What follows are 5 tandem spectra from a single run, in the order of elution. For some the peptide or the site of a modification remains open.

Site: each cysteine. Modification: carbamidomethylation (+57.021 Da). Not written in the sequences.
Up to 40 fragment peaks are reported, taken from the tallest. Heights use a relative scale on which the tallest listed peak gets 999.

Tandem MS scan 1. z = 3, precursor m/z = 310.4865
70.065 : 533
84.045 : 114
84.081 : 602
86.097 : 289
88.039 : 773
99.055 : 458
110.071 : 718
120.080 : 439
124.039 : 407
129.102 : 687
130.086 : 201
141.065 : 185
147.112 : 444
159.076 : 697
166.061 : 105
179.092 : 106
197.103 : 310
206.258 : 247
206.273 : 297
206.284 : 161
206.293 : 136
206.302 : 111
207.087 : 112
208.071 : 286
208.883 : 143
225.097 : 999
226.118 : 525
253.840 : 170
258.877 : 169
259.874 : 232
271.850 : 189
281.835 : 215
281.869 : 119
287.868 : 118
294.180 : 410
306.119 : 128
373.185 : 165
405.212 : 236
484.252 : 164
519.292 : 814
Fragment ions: 70.065 is Imm-P | 84.045 is Imm-Q-17 | 84.081 is Imm-K-17 | 88.039 is a1 | 110.071 is Imm-H | 120.080 is Imm-F | 129.102 is y1-18 | 130.086 is y1-17 | 147.112 is y1 | 159.076 is a2 | 294.180 is y2 | 373.185 is internal-PQF | 405.212 is y3-17 | 519.292 is y4
Interpretation: DASHPQFK (90%)
Molecular formula: C41H60N12O13
Share of listed intensity explained: 52%
Protein's organism: Mus musculus

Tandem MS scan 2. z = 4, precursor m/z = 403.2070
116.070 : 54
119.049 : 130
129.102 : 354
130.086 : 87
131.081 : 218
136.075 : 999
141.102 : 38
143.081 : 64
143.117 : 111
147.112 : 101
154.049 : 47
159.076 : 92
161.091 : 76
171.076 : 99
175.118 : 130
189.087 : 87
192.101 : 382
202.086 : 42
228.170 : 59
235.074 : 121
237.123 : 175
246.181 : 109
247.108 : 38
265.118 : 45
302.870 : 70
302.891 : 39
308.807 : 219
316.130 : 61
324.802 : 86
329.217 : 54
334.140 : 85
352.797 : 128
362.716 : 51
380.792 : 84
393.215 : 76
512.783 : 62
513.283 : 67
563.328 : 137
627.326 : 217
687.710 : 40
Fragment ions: 129.102 is y1-18 | 130.086 is y1-17 | 136.075 is Imm-Y | 147.112 is y1 | 228.170 is y2-18 | 237.123 is a2 | 246.181 is y2 | 247.108 is b2-18 | 265.118 is b2 | 329.217 is y3-64 | 334.140 is b3-18 | 393.215 is y3 | 563.328 is y5-64 | 627.326 is y5
Interpretation: YTSAVSM[+15.9949]VKPHM[+15.9949]VK (90%)
Molecular formula: C70H116N18O21S2
Share of listed intensity explained: 49%
Protein's organism: Mus musculus

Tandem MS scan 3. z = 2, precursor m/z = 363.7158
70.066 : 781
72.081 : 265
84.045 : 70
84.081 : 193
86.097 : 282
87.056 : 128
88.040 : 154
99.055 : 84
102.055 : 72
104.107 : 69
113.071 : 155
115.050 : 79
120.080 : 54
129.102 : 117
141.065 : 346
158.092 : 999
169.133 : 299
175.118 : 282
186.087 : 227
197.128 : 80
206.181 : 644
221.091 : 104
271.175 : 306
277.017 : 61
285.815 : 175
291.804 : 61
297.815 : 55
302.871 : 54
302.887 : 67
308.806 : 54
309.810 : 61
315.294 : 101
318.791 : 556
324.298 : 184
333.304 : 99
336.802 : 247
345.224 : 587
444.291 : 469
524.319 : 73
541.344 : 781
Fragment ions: 70.066 is Imm-P | 72.081 is Imm-V | 86.097 is Imm-L/I | 87.056 is a1 | 158.092 is a2 | 169.133 is internal-PV-28 | 175.118 is y1 | 186.087 is b2 | 197.128 is internal-PV | 271.175 is y5(2+) | 345.224 is y3 | 444.291 is y4 | 524.319 is y5-17 | 541.344 is y5
Interpretation: NAPVGIR (60%)

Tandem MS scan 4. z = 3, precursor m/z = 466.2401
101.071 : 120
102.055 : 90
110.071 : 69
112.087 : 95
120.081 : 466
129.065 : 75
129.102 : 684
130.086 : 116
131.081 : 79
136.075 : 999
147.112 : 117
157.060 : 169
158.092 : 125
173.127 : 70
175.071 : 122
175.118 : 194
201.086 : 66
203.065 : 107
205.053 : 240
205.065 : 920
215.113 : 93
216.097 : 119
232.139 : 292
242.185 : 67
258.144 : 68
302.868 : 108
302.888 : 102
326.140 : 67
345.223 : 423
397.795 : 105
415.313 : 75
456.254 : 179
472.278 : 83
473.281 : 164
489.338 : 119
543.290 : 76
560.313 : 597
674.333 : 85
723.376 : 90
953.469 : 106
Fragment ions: 101.071 is Imm-Q | 102.055 is Imm-E | 112.087 is Imm-R-17 | 136.075 is Imm-Y | 158.092 is y1-17 | 175.071 is a2 | 175.118 is y1 | 203.065 is b2 | 215.113 is y2-17 | 216.097 is internal-SQ | 232.139 is y2 | 242.185 is internal-LK | 258.144 is internal-KE | 345.223 is y3 | 456.254 is y4-17 | 472.278 is internal-LKET | 473.281 is y4 | 543.290 is y5-17 | 560.313 is y5 | 674.333 is b6 | 723.376 is y6 | 953.469 is y8
Interpretation: SDLKETYSQLGR (99%)
Molecular formula: C59H97N17O22
Share of listed intensity explained: 54%
Protein's organism: Mus musculus

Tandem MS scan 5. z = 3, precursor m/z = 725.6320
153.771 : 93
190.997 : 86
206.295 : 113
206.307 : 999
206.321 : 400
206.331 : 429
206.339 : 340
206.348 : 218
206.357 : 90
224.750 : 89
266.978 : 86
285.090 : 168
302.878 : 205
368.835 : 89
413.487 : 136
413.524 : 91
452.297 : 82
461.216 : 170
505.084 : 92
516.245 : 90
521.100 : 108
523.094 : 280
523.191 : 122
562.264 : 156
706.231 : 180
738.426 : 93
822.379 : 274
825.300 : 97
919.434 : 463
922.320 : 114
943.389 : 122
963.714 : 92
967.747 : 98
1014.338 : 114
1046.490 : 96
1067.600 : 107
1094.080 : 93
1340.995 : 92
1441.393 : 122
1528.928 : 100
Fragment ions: no ion series assigned
Interpretation: unassigned

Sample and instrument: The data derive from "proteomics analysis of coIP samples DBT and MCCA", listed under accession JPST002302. Sample: Mus musculus. Cleavage enzyme: trypsin. Instrument and fragmentation method: Q Exactive, HCD.